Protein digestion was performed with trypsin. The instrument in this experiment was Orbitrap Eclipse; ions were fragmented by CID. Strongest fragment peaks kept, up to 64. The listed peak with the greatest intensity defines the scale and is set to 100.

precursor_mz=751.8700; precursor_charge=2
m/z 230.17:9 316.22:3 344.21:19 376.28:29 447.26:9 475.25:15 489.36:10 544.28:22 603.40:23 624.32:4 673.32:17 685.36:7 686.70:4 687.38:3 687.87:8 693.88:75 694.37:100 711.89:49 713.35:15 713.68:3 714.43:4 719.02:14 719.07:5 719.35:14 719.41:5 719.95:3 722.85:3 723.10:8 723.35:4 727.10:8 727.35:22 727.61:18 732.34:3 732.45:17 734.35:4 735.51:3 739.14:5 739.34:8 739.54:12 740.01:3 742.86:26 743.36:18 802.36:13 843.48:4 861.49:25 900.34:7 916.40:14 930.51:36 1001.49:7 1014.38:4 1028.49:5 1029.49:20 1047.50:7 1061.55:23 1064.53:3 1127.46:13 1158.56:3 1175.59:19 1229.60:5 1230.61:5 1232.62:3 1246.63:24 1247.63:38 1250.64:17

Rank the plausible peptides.
[TMT6plex]-NMS[Phospho]EENIK[TMT6plex] 0.99

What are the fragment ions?
230.17 -> tag ion, 316.22 -> a1, 344.21 -> b1, 376.28 -> y1, 447.26 -> a2, 475.25 -> b2, 489.36 -> y2, 544.28 -> b3-H3PO4, 603.40 -> y3, 673.32 -> b4-H3PO4, 714.43 -> y4-H2O, 732.45 -> y4, 742.86 -> precursor-H2O 2+, 743.36 -> precursor-NH3 2+, 802.36 -> b5-H3PO4, 843.48 -> y5-H2O, 861.49 -> y5, 900.34 -> b5, 916.40 -> b6-H3PO4, 930.51 -> y6-H3PO4, 1014.38 -> b6, 1028.49 -> y6, 1029.49 -> b7-H3PO4, 1061.55 -> y7-H3PO4, 1127.46 -> b7

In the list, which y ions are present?
y1, y2, y3, y4, y5 and y6.

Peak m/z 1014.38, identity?
The m/z 1014.38 peak is b6, meaning the first 6 residues (NMSEEN), charge 1+.